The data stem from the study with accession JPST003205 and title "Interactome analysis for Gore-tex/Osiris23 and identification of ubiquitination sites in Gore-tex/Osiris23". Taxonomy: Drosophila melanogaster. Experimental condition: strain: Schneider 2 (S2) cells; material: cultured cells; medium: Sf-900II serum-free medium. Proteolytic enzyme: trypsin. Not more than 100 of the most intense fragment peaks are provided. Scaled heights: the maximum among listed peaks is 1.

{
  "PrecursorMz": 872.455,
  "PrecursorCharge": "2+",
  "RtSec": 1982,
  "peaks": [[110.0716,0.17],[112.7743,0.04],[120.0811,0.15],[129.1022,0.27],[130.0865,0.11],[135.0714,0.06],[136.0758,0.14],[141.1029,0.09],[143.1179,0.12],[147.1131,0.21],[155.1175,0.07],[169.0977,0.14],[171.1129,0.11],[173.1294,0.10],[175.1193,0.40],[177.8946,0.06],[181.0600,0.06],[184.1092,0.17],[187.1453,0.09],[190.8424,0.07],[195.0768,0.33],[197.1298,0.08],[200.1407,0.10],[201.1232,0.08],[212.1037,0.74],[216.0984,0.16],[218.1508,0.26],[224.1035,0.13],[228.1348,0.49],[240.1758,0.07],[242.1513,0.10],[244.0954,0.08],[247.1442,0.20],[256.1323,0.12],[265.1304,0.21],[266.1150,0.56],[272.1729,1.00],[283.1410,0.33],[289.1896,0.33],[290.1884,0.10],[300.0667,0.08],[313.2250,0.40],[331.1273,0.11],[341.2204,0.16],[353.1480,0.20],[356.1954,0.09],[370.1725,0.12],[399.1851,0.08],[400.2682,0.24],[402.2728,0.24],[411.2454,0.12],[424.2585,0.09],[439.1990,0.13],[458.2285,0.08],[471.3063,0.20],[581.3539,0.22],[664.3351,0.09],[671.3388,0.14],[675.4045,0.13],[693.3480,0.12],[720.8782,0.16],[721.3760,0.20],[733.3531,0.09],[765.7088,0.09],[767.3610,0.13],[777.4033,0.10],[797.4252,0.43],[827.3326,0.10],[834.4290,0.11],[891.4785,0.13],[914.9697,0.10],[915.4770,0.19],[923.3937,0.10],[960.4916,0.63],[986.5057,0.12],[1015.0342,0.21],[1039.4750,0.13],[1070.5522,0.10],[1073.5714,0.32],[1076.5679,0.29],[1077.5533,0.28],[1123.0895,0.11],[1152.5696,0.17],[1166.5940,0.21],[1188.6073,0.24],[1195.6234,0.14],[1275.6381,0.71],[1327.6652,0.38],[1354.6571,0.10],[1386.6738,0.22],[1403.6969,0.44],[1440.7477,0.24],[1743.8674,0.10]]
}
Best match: LGGIQSDIYSEGLHVR
Confidence in the match: confident
Other candidates: none
Calculated mass: 1742.8951 Da
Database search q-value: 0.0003
Protein: Prohibitin (Phb2, A8DYI6)
Protein's organism: Drosophila melanogaster
Stretches of unproven order: L1-G2, S10-E11, G12-L13, H14-V15
Annotated peaks:
175.12  y1 +R
411.25  y3 +HV
581.35  y5 +GL
797.43  y7 +SE
960.49  y8 +Y
1073.57  y9 +I
1188.61  y10 +D
1275.64  y11 +S
1403.70  y12 +Q
171.11  b2 +LG
228.13  b3 +G
341.22  b4 +I
671.34  b7 +QSD
1386.67  y12-NH3
693.35  y12-H2O++
143.12  a2
200.14  a3
313.23  a4
331.13  internal QSD
356.20  internal GGIQ
110.07  imm H
136.08  imm Y